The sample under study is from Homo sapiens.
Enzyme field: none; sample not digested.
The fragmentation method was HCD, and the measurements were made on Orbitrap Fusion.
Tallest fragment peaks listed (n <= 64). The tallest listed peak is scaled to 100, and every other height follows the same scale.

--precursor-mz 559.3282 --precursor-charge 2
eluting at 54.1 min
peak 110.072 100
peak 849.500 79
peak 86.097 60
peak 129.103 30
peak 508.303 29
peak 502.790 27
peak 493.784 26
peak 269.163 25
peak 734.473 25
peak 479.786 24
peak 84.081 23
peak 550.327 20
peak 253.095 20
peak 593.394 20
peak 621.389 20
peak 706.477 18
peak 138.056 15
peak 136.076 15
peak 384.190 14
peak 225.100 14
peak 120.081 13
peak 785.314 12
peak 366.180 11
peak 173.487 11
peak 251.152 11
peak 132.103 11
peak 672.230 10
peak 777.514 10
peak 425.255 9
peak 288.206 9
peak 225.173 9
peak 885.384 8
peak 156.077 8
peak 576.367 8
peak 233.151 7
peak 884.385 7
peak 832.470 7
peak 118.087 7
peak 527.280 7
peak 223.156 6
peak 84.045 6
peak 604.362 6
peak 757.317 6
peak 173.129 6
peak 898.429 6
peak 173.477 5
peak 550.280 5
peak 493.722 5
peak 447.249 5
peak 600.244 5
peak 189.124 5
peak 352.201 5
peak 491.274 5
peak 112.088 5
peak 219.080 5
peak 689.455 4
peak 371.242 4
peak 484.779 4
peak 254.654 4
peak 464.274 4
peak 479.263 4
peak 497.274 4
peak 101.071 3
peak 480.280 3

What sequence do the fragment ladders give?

Precursor m/z 559.3282 at 2+ works out to 1116.642 Da neutral mass.

y ions in order from the C-terminus, measured from water plus a proton (19.018):
y1 132.103: +113.085 = L/I
y2 269.163: +137.060 = H
y3 384.190: +115.027 = D
y4 497.274: +113.084 = L/I
Subtracting the last y ion from MH+: 620.38 = an unassigned stretch

b series, read from the N-terminus, starting from a proton (1.007):
b 371.242: +370.235 = an unassigned stretch
b 508.303: +137.061 = H
b 621.389: +113.086 = L/I
b 734.473: +113.084 = L/I
b 849.500: +115.027 = D
From the last b ion to the whole peptide (MH+, less water): 250.14 = possibly H + L/I (order not shown)

Partial sequence: <370.235>HLLDHL. Mass does not tell L from I, so L stands for either.

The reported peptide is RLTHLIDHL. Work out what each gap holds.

RLT accounts for the 370.235 gap (calc. 370.233).
Peptide mass: 1116.640 Da (calculated).

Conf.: high
Assigned peaks: imm L/I (86.10), imm H (110.07), imm R-NH3 (112.09), y1 (132.10), internal DH-CO (225.10), y2-H2O (251.15), internal DH (253.10), b4^2+ (254.65), y2 (269.16), internal LTH (352.20), y3-H2O (366.18), b3 (371.24), y3 (384.19), b7^2+ (425.26), y4-H2O (479.26), b8-H2O^2+ (484.78), b4-NH3 (491.27), b8^2+ (493.78), y4 (497.27), b4 (508.30), p-H2O^2+ (550.33), a5 (593.39), b5-NH3 (604.36), b5 (621.39), a6 (706.48), b6 (734.47), b7-NH3 (832.47), b7 (849.50)